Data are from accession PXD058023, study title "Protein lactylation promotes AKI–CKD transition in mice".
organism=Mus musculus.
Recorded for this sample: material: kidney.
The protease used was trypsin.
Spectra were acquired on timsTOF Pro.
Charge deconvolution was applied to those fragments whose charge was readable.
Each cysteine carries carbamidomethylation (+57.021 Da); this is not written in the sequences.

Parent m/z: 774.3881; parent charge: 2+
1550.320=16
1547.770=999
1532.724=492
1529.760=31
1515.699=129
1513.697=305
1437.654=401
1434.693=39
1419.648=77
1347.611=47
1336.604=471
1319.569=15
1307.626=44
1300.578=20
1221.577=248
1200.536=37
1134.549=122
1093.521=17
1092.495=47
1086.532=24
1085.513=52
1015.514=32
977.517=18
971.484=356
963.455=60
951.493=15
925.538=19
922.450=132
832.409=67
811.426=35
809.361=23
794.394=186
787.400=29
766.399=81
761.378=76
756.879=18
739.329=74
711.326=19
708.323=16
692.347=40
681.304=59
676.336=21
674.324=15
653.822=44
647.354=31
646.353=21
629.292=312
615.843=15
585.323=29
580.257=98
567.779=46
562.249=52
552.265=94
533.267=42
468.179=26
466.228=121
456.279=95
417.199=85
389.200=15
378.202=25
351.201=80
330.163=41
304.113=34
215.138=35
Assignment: LQK(hib)EMADIAEASR - 0.35 or other - 0.65
Assignments:
456.279,b3
533.267,y5
585.323,b4
646.353,y6
653.822,y11²⁺
761.378,y7
787.400,b6
832.409,y8
963.455,y9
1015.514,b8
1086.532,b9
1092.495,y10
1434.693,y12
1547.770,precursor